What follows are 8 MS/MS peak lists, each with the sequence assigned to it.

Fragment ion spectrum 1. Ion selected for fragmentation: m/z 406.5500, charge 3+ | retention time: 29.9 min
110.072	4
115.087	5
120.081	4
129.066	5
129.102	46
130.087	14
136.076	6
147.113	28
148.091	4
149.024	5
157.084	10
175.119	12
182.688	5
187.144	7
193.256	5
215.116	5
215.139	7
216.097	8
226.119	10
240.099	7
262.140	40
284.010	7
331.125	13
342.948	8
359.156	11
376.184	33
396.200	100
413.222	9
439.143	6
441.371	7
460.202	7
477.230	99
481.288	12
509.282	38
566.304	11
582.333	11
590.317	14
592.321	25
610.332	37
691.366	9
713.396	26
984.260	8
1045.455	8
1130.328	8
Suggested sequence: (ac)-ENKITITNDK
Certainty: confident
Modifications: acetylation on the N-terminus | Matched intensity: 43% | Cleavages seen: 6 of 9 | Observed mass: 1216.628 Da
Marked peaks: 147.113 (y1), 262.140 (y2), 376.184 (y3), 477.230 (y4), 590.317 (y5), 691.366 (y6), 129.102 (y1-H2O), 130.087 (y1-NH3), 359.156 (y3-NH3), 460.202 (y4-NH3), 413.222 (b7-NH3^2), 331.125 (int. TND)

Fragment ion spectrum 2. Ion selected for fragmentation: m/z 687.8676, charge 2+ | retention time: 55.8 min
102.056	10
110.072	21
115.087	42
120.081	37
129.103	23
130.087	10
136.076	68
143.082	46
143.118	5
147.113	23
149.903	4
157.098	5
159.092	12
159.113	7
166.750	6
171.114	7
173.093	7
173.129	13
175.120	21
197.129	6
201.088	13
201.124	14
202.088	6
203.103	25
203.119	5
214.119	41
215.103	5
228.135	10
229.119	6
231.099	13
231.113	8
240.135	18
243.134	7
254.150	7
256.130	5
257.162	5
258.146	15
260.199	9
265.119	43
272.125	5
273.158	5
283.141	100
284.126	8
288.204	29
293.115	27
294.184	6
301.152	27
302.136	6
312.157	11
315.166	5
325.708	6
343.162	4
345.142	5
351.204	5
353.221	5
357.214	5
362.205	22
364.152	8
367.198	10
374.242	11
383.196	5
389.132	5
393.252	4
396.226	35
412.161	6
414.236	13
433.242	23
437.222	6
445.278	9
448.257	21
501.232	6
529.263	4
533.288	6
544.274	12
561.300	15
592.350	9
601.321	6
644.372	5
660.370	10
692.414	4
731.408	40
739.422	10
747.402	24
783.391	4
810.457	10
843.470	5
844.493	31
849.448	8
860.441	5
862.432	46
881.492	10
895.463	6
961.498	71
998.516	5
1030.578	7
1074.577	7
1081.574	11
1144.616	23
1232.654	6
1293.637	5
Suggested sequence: (carb)-VASIVDSVQASQK
Certainty: confident
Modifications: carbamylation on the N-terminus | Matched intensity: 46% | Cleavages seen: 11 of 12 | From protein: Caveolae-associated protein 4 (CAVIN4, Q5BKX8) | Observed mass: 1373.721 Da
Marked peaks: 147.113 (y1), 362.205 (y3), 433.242 (y4), 561.300 (y5), 660.370 (y6), 747.402 (y7), 862.432 (y8), 961.498 (y9), 1074.577 (y10), 1232.654 (y12), 143.082 (b1), 214.119 (b2), 301.152 (b3), 414.236 (b4), 129.103 (y1-H2O), 130.087 (y1-NH3), 257.162 (y2-H2O), 258.146 (y2-NH3), 544.274 (y5-NH3), 283.141 (b3-H2O), 396.226 (b4-H2O), 115.087 (a1), 273.158 (a3), 173.129 (int. SI-CO), 201.124 (int. SI), 215.103 (int. VD), 228.135 (int. VQ), 284.126 (int. VDS-H2O), 302.136 (int. VDS), 315.166 (int. SVQ)

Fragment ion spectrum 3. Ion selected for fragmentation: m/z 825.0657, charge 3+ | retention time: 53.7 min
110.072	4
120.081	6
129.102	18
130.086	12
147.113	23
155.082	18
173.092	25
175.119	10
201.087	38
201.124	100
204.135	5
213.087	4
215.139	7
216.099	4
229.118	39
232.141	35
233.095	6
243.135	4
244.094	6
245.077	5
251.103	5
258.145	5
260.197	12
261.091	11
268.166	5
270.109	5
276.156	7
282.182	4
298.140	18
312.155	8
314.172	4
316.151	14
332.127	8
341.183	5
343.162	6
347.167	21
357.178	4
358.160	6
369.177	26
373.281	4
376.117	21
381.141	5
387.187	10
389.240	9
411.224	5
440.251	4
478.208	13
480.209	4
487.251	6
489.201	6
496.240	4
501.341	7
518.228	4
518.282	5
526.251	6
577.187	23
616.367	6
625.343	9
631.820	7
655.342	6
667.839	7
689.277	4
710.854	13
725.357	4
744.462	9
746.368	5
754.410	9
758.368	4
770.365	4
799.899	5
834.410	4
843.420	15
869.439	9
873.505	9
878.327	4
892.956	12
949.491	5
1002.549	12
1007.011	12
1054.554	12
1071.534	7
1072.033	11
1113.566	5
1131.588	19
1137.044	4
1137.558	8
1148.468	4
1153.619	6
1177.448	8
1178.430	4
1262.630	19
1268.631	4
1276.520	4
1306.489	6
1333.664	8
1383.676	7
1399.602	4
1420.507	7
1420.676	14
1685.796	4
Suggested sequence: AEMEDLVSSKDDVGKN(deam)VHELEK
Certainty: confident
Modifications: deamidation on N16 | Matched intensity: 31% | Cleavages seen: 17 of 21 | From protein: Myosin-11 (MYH11, P35749) | Observed mass: 2472.175 Da
Marked peaks: 147.113 (y1), 276.156 (y2), 389.240 (y3), 518.282 (y4), 655.342 (y5), 754.410 (y6), 869.439 (y7), 1054.554 (y9), 1153.619 (y10), 1383.676 (y12), 799.899 (y14^2), 843.420 (y15^2), 892.956 (y16^2), 949.491 (y17^2), 1007.011 (y18^2), 1071.534 (y19^2), 1137.044 (y20^2), 758.368 (y20^3), 201.087 (b2), 332.127 (b3), 689.277 (b6), 129.102 (y1-H2O), 130.086 (y1-NH3), 258.145 (y2-H2O), 834.410 (y15-H2O^2), 173.092 (a2), 358.160 (int. EDL), 376.117 (int. MED), 489.201 (int. MEDL), 110.072 (H immonium), 1072.033 (y19^2 iso1)

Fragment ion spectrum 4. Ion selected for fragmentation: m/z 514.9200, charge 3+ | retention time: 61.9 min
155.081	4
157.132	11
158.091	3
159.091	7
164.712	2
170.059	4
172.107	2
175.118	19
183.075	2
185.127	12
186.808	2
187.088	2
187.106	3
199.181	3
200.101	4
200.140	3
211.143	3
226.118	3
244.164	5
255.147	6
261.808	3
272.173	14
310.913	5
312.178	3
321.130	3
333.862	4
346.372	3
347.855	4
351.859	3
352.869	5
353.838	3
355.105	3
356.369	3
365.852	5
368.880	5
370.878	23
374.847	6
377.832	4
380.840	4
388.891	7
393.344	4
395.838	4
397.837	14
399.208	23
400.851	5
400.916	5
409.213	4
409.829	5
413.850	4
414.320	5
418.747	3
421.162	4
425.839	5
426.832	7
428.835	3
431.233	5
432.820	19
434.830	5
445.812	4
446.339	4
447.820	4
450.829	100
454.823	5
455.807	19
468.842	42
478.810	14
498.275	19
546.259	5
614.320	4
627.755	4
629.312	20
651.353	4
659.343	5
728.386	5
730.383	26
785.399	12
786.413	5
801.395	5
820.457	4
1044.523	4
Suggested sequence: LAQSN(deam)GWGVMVSHR
Certainty: probable
Close rivals: LAQ(deam)SNGWGVMVSHR - unlikely
Modifications: deamidation on N5 | Matched intensity: 21% | Cleavages seen: 8 of 13 | From protein: Beta-enolase (ENO3, P13929) | Observed mass: 1541.738 Da
Marked peaks for the first candidate: 175.118 (y1), 312.178 (y2), 399.208 (y3), 498.275 (y4), 629.312 (y5), 728.386 (y6), 785.399 (y7), 185.127 (b2), 158.091 (y1-NH3), 157.132 (a2), 159.091 (W immonium)

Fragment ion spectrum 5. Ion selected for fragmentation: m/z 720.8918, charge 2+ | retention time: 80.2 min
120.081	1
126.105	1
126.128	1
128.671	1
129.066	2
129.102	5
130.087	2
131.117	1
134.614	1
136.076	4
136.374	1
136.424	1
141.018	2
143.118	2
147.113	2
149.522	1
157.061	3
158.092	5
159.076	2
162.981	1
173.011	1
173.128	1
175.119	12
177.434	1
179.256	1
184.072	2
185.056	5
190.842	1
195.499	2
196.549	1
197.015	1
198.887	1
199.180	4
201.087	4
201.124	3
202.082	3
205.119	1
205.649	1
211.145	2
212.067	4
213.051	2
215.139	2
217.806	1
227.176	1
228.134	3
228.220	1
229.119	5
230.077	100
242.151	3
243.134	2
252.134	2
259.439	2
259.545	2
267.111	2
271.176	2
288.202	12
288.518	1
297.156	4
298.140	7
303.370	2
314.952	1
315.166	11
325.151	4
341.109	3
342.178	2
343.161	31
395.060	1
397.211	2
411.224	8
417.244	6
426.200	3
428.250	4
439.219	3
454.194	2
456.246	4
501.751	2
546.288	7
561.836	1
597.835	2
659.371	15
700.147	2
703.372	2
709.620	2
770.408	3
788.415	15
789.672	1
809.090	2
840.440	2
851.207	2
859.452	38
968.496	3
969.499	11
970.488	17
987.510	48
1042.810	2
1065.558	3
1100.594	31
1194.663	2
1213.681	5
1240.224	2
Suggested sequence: (ac)-ANLLQAEIEELR
Certainty: confident
Modifications: acetylation on the N-terminus | Matched intensity: 44% | Cleavages seen: 10 of 11 | Observed mass: 1439.769 Da
Marked peaks: 175.119 (y1), 288.202 (y2), 417.244 (y3), 546.288 (y4), 659.371 (y5), 788.415 (y6), 859.452 (y7), 987.510 (y8), 1100.594 (y9), 1213.681 (y10), 158.092 (y1-NH3), 271.176 (y2-NH3), 770.408 (y6-H2O), 969.499 (y8-H2O), 970.488 (y8-NH3), 199.180 (int. LL-CO), 201.087 (int. AE), 215.139 (int. EI-CO), 227.176 (int. LL), 228.134 (int. NL), 242.151 (int. LQ), 243.134 (int. EI)

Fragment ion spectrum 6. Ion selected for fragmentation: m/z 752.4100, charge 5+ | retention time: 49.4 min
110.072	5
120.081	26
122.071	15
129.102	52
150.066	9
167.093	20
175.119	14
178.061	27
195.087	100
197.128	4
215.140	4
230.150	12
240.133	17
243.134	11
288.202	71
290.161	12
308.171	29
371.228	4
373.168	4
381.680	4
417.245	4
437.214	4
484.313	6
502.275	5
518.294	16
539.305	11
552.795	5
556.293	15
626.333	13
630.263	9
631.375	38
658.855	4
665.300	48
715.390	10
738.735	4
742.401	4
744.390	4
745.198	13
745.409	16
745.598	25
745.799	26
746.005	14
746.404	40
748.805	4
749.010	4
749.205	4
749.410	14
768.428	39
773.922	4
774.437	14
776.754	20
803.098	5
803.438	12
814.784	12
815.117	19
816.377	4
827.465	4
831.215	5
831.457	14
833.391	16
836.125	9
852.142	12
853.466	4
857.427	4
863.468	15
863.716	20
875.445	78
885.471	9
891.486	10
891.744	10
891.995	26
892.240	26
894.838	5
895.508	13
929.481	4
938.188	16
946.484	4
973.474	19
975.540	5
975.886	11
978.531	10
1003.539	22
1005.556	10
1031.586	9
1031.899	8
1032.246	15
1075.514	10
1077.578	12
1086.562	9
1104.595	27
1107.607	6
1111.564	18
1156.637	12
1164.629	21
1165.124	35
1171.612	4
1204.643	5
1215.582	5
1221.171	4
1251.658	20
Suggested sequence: GHLENNPALEKLLPHIRGNVGFVFTKEDLTEIR with an M+1 precursor
Certainty: probable
Modifications: none | Matched intensity: 56% | Cleavages seen: 23 of 32 | From protein: Large ribosomal subunit protein uL10 (RPLP0, P05388) | Observed mass: 3757.014 Da (M+1 peak)
Marked peaks: 175.119 (y1), 288.202 (y2), 417.245 (y3), 518.294 (y4), 631.375 (y5), 746.404 (y6), 875.445 (y7), 1003.539 (y8), 502.275 (y8^2), 1104.595 (y9), 552.795 (y9^2), 1251.658 (y10), 626.333 (y10^2), 749.410 (y12^2), 1164.629 (y20^2), 776.754 (y20^3), 1221.171 (y21^2), 852.142 (y22^3), 894.838 (y23^3), 975.540 (y25^3), 1031.586 (y27^3), 1107.607 (y29^3), 195.087 (b2), 308.171 (b3), 437.214 (b4), 665.300 (b6), 381.680 (b7^2), 833.391 (b8), 946.484 (b9), 1075.514 (b10), 658.855 (b12^2), 715.390 (b13^2), 803.098 (b22^3), 836.125 (b23^3), 857.427 (y7-H2O), 290.161 (b3-H2O), 373.168 (b7-NH3^2), 167.093 (a2), 748.805 (precursor-NH3^5), 197.128 (int. LT-H2O), 215.140 (int. LT), 230.150 (int. TK), 243.134 (int. LE), 371.228 (int. LEK), 484.313 (int. LEKL), 110.072 (H immonium), 120.081 (F immonium), 749.010 (precursor-NH3^5 iso1), 749.205 (precursor-NH3^5 iso2), 803.438 (b22^3 iso1), 1165.124 (y20^2 iso1)

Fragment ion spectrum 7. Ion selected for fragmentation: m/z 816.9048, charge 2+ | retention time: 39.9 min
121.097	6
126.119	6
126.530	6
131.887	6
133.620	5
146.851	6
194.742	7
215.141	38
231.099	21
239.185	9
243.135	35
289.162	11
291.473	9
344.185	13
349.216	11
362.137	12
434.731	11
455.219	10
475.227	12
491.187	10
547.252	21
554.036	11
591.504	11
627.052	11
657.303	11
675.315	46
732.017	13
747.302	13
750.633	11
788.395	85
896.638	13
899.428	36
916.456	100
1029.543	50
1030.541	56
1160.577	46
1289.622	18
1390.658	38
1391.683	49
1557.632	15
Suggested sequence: LETEMLQLQEENR
Certainty: confident
Modifications: none | Matched intensity: 73% | Cleavages seen: 9 of 12 | From protein: Kinesin-like protein KIF12 (KIF12, Q96FN5) | Observed mass: 1631.795 Da
Marked peaks: 289.162 (y2), 547.252 (y4), 675.315 (y5), 788.395 (y6), 916.456 (y7), 1029.543 (y8), 1160.577 (y9), 1289.622 (y10), 1390.658 (y11), 243.135 (b2), 344.185 (b3), 657.303 (y5-H2O), 899.428 (y7-NH3), 455.219 (b4-H2O), 215.141 (a2), 231.099 (int. ET), 475.227 (int. TEML), 491.187 (int. ETEM), 1030.541 (y8 iso1)

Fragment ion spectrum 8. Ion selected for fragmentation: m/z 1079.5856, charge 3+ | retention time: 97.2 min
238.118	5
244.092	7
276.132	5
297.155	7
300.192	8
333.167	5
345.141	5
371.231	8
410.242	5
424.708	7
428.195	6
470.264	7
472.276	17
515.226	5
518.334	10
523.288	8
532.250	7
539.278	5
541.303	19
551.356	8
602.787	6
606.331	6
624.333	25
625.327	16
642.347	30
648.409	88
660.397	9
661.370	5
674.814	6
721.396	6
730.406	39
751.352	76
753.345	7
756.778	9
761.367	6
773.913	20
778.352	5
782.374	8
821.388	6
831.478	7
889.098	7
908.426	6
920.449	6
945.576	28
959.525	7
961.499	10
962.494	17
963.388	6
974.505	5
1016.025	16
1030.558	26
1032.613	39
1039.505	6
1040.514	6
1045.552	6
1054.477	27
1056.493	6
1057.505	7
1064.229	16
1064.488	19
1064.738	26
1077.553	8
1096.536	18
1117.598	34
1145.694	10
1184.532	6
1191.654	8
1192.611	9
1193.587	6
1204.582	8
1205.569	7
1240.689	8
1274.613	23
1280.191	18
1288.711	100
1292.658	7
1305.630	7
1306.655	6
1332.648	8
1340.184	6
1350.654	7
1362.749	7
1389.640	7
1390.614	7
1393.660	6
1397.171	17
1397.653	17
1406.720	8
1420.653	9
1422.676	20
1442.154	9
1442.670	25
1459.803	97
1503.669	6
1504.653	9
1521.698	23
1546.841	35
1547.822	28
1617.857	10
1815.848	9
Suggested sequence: TVVATSTPPPLINAQQASPGC(cam)ISPSLPPPPLK with an M+1 precursor
Certainty: probable
Modifications: carbamidomethylation on C21 | Matched intensity: 42% | Cleavages seen: 14 of 31 | From protein: Ras-responsive element-binding protein 1 (RREB1, Q92766) | Observed mass: 3235.735 Da (M+1 peak)
Marked peaks: 551.356 (y5), 648.409 (y6), 945.576 (y9), 1032.613 (y10), 1145.694 (y11), 1459.803 (y14), 730.406 (y14^2), 1546.841 (y15), 773.913 (y15^2), 1617.857 (y16), 1191.654 (y23^2), 1288.711 (y25^2), 300.192 (b3), 371.231 (b4), 472.276 (b5), 1362.749 (b14), 721.396 (y14-H2O^2), 1077.553 (y21-H2O^2), 1280.191 (y25-NH3^2), 541.303 (b6-H2O), 642.347 (b7-H2O), 428.195 (int. PGC(cam)I), 515.226 (int. PGC(cam)IS), 518.334 (int. PPPLI)

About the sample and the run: Origin (species): Homo sapiens. Peptides were generated by digestion with trypsin. Precursor fragmentation: HCD.